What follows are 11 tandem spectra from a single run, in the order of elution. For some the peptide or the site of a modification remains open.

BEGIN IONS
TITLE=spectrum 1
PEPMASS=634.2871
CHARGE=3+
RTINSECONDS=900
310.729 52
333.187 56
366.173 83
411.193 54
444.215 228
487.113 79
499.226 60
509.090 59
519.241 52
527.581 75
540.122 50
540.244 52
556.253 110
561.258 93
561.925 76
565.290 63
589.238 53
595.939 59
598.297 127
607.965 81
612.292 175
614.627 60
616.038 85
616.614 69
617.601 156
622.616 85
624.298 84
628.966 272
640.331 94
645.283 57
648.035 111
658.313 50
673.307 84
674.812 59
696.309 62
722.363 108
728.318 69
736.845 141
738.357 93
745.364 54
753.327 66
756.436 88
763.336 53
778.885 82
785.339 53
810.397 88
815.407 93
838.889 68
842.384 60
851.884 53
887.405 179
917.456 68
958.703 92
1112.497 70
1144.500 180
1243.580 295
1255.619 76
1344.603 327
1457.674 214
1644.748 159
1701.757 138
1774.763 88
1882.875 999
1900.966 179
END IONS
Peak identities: 333.187 (y3+), 598.297 (y5+), 887.405 (y8+), 1144.500 (y10+), 1243.580 (y11+), 1344.603 (y12+), 736.845 (y13++), 1644.748 (y15+), 1701.757 (y16+), 658.313 (b7+), 444.215 (y4-NH3+), 499.226 (y9-H2O++), 728.318 (y13-NH3++), 842.384 (y16-H2O++), 411.193 (b5-H2O+), 540.244 (b6-NH3+), 1112.497 (b11-NH3+)
Candidate sequences:
1. QAGATQTVEQDSSHQTGR (fairly high, 90%)
Chemical formula: C74H121N27O32; Calculated mass: 1899.8671 Da; Precursor error: -14.5 ppm; Precursor neutral mass: 1899.839 Da; Specificity: one end was not made by the enzyme

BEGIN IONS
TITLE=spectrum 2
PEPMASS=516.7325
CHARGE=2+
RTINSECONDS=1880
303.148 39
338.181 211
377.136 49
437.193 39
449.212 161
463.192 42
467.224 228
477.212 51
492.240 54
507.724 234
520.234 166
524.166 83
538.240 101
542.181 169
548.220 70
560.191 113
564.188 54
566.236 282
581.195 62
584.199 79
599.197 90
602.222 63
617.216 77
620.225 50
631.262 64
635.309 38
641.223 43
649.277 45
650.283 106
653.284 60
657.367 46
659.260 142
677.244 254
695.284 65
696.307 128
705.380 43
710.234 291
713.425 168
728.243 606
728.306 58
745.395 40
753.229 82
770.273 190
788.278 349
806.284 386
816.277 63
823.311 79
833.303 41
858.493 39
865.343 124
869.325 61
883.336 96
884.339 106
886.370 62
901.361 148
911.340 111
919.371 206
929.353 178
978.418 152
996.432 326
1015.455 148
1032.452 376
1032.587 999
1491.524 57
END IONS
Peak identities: 338.181 (y2+), 467.224 (y3+), 620.225 (y4+), 677.244 (y5+), 806.284 (y6+), 919.371 (y7+), 566.236 (b5+), 695.284 (b6+), 449.212 (y3-H2O+), 788.278 (y6-H2O+), 901.361 (y7-H2O+), 548.220 (b5-H2O+), 538.240 (a5+), 507.724 (parent-H2O++), 1032.452 (parent+)
Candidate sequences:
1. LLEGEEYR plus an aluminium ion in place of three protons (+23.958 Da), site not determined (fairly high, 90%)
Precursor neutral mass: 1031.450 Da

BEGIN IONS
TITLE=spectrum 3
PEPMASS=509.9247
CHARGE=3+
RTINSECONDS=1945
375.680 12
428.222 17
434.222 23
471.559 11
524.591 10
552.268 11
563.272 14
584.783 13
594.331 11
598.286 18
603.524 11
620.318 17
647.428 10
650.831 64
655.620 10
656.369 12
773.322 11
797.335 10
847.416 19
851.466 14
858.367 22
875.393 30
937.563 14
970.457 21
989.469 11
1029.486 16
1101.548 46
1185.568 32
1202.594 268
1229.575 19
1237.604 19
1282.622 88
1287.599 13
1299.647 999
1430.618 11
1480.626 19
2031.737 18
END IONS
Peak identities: 1101.548 (y8+), 1202.594 (y9+), 1299.647 (y10+), 552.268 (b9++), 1185.568 (y9-NH3+), 1282.622 (y10-NH3+)
Candidate sequences:
1. DLPTNRENYIHR (low, 60%)
Precursor neutral mass: 1526.752 Da

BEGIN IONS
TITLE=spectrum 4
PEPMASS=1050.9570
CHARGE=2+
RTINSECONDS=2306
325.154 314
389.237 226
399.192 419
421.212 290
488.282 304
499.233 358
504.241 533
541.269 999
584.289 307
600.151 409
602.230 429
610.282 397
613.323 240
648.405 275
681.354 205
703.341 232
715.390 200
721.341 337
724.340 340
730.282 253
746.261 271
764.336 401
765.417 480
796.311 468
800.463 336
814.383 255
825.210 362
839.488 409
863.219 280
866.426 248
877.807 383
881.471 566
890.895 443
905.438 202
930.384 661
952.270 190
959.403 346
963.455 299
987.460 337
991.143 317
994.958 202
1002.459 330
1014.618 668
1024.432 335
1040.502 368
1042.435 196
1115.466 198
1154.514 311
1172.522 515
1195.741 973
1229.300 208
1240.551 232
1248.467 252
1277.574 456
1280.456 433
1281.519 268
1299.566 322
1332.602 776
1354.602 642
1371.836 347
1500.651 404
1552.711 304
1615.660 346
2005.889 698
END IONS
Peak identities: 421.212 (y4+), 602.230 (y5+), 730.282 (y6+), 399.192 (b4+), 541.269 (b6+), 987.460 (b11+), 1172.522 (b13+), 504.241 (y5-H3PO4+), 703.341 (y7-H3PO4+), 1281.519 (y12-H2O+), 1154.514 (b13-H2O+), 1354.602 (b15-NH3+), 1042.435 (parent-NH3++)
Candidate sequences:
1. AAQQAASSSGQGQQAQT[Phospho]PTGF (fairly high, 85%)
Chemical formula: C82H130N27O36P; Calculated mass: 2099.8909 Da; Precursor error: +4.0 ppm; Precursor neutral mass: 2099.899 Da

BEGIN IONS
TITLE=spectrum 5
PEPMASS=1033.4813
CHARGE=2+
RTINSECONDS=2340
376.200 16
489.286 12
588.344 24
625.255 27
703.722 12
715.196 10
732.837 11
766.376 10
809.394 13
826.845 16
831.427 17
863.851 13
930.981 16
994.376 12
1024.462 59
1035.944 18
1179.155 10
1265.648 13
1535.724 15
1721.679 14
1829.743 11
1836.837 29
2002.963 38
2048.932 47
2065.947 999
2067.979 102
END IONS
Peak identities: 376.200 (y3+), 489.286 (y4+), 588.344 (y5+), 831.427 (y7+), 1836.837 (y17+), 809.394 (y14-H2O++), 1024.462 (parent-H2O++), 2065.947 (parent+)
Candidate sequences:
1. QTGSGTQTNM[Oxidation]NVNEVISNR (fairly high, 90%)
Chemical formula: C80H136N28O34S; Calculated mass: 2064.9494 Da; Precursor error: -0.7 ppm; Precursor neutral mass: 2064.948 Da; Specificity: one end was not made by the enzyme

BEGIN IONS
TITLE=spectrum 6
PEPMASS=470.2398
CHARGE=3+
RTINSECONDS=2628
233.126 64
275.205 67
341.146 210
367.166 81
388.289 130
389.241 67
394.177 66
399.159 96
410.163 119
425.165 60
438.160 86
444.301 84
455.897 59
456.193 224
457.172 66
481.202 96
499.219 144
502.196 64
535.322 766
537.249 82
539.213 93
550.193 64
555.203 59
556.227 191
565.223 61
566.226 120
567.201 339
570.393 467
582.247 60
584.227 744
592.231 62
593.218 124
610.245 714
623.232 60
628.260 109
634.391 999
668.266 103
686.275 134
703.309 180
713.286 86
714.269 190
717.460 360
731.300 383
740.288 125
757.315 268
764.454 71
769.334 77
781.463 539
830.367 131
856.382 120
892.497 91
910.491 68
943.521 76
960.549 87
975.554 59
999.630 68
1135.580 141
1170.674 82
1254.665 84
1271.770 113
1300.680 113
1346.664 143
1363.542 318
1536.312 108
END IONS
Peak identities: 275.205 (y2+), 388.289 (y3+), 535.322 (y4+), 634.391 (y5+), 781.463 (y6+), 910.491 (y7+), 499.219 (b5+), 628.260 (b6+), 570.393 (y5-CH4SO+), 717.460 (y6-CH4SO+), 892.497 (y7-H2O+), 960.549 (y8-CH4SO+), 1135.580 (y9-H2O+), 367.166 (b4-H2O+), 481.202 (b5-H2O+), 610.245 (b6-H2O+), 757.315 (b7-H2O+), 856.382 (b8-H2O+), 394.177 (internal FVM[Oxidation])
Candidate sequences:
1. T[Dehydrated]TAENEFVM[Oxidation]LKK (very low, 30%)
2. TT[Dehydrated]AENEFVM[Oxidation]LKK (very low, 30%)
3. TTAE[Dehydrated]NEFVM[Oxidation]LKK (very low, 25%)
Precursor neutral mass: 1407.698 Da

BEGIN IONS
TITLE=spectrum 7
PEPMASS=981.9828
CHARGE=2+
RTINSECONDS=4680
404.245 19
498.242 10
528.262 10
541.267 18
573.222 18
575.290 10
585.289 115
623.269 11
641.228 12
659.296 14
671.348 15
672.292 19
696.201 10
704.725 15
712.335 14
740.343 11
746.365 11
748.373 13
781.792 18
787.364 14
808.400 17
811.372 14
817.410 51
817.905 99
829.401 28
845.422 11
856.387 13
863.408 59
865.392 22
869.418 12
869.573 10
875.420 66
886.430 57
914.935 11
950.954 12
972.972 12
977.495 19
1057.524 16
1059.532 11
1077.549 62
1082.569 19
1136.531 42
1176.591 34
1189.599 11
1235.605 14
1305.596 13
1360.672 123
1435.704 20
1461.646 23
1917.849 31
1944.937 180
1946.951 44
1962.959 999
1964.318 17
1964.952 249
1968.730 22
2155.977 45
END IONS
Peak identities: 404.245 (y4+), 748.373 (y7+), 863.408 (y8+), 1077.549 (y10+), 1176.591 (y11+), 1435.704 (y13+), 817.410 (y15++), 528.262 (b5+), 585.289 (b6+), 787.364 (b7+), 886.430 (b8+), 1059.532 (y10-H2O+), 1360.672 (y12-H2O+), 808.400 (y15-H2O++), 1082.569 (b10-H2O+), 972.972 (parent-H2O++), 1962.959 (parent+), 817.905 (y15++ iso1)
Candidate sequences:
1. LTDPTGW[Oxidation]VTIDENTGSIK (low, 40%)
Precursor neutral mass: 1961.951 Da

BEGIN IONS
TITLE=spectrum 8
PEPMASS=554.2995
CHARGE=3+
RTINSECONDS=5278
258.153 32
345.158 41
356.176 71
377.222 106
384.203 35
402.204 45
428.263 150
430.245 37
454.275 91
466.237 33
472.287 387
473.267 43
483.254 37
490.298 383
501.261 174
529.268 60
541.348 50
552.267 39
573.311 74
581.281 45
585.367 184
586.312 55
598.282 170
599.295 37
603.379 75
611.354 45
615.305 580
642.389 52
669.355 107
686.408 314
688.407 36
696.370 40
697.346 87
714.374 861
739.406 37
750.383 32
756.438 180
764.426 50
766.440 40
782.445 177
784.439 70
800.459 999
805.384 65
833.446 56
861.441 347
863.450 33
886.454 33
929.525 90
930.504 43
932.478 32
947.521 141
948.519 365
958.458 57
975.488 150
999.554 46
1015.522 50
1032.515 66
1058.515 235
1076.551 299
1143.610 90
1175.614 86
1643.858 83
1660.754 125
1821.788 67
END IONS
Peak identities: 490.298 (y4+), 603.379 (y5+), 686.408 (y6+), 800.459 (y7+), 947.521 (y8+), 402.204 (b4+), 501.261 (b5+), 615.305 (b6+), 714.374 (b7+), 861.441 (b8+), 975.488 (b9+), 1058.515 (b10+), 586.312 (b11++), 258.153 (y2-H2O+), 472.287 (y4-H2O+), 473.267 (y4-NH3+), 585.367 (y5-H2O+), 782.445 (y7-H2O+), 929.525 (y8-H2O+), 930.504 (y8-NH3+), 1143.610 (y10-NH3+), 483.254 (b5-H2O+), 598.282 (b6-NH3+), 696.370 (b7-H2O+), 697.346 (b7-NH3+), 958.458 (b9-NH3+), 833.446 (a8+)
Candidate sequences:
1. KGTDVNVFNT[Dehydrated]ILTTR (low, 45%)
2. KGTDVNVFNTILTT[Dehydrated]R (very low, 35%)
3. KGTDVNVFNTILT[Dehydrated]TR (very low, 5%)
Precursor neutral mass: 1659.877 Da

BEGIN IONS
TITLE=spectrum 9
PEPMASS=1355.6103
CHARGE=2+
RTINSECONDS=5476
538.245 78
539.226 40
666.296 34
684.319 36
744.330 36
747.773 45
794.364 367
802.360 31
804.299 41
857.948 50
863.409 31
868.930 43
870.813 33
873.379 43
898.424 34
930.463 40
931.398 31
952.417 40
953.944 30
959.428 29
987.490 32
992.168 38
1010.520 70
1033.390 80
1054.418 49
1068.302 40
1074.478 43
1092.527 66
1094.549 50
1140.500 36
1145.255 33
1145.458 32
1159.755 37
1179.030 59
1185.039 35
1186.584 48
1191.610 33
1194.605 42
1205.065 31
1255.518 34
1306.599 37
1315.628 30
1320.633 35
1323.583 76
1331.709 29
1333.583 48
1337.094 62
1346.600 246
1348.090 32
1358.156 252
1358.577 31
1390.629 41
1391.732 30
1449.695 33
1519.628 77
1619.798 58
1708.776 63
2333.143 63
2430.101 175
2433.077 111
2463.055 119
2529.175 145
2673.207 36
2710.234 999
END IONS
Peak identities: 538.245 (y4+), 666.296 (y5+), 794.364 (y6+), 1092.527 (y9+), 1191.610 (y10+), 1320.633 (y11+), 1449.695 (y12+), 744.330 (b7+), 873.379 (b8+), 1390.629 (b13+), 1519.628 (b14+), 2430.101 (b22+), 2529.175 (b23+), 1346.600 (parent-H2O++), 2710.234 (parent+)
Candidate sequences:
1. VAEDLESEGLM[Oxidation]AEEVQAVQQQEVY (fairly high, 90%)
Chemical formula: C114H180N28O46S; Calculated mass: 2709.2327 Da; Precursor error: -9.8 ppm; Precursor neutral mass: 2709.206 Da; Specificity: one end was not made by the enzyme

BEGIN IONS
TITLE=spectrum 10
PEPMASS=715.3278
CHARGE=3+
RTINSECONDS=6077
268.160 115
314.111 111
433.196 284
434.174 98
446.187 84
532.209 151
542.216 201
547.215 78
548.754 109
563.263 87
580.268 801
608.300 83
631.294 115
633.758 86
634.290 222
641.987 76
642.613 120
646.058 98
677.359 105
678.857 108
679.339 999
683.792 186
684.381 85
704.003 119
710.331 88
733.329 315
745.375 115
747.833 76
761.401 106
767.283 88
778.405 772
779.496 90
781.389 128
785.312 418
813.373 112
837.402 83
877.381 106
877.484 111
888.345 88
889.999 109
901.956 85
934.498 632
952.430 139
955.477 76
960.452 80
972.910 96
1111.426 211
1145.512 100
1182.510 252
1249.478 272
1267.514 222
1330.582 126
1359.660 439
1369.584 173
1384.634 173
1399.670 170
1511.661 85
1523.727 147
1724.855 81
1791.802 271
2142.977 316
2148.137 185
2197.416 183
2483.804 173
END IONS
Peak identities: 433.196 (y4+), 580.268 (y5+), 679.339 (y6+), 778.405 (y7+), 877.484 (y8+), 934.498 (y9+), 785.312 (b7+), 1111.426 (b10+), 1267.514 (b12+), 747.833 (y14-H2O++), 767.283 (b7-H2O+)
Candidate sequences:
1. GM[Oxidation]SLNLEPDNVGVVVFGNDK with an aluminium ion in place of three protons (+23.958 Da) (unlocalised) (low, 40%)
Precursor neutral mass: 2142.962 Da

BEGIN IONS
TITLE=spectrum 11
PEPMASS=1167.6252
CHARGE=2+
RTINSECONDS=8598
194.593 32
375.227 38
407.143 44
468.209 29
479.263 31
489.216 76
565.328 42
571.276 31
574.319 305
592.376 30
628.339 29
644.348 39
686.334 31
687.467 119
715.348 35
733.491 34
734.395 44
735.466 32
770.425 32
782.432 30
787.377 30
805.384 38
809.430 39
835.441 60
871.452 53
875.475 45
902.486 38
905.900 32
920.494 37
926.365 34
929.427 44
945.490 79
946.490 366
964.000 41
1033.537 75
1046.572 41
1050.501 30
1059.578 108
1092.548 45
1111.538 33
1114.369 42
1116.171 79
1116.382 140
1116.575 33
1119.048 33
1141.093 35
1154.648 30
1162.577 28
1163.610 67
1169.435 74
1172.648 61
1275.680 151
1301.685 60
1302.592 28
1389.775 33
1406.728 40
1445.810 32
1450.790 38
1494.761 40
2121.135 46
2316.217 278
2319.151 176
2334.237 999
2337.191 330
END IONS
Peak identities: 574.319 (y6+), 946.490 (y10+), 1059.578 (y11+), 1172.648 (y12+), 1301.685 (y13+), 1033.537 (b9+), 1162.577 (b10+), 1275.680 (b11+), 1445.810 (b13+), 871.452 (y9-H2O+), 1154.648 (y12-H2O+), 2334.237 (parent+)
Candidate sequences:
1. ILTSVDQYLELIGN[Deamidated]SLPGTTAK (low, 50%)
Precursor neutral mass: 2333.236 Da

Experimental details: Sample origin: Homo sapiens. Proteins were subjected to digestion with trypsin. The measurements were made on timsTOF Pro 2.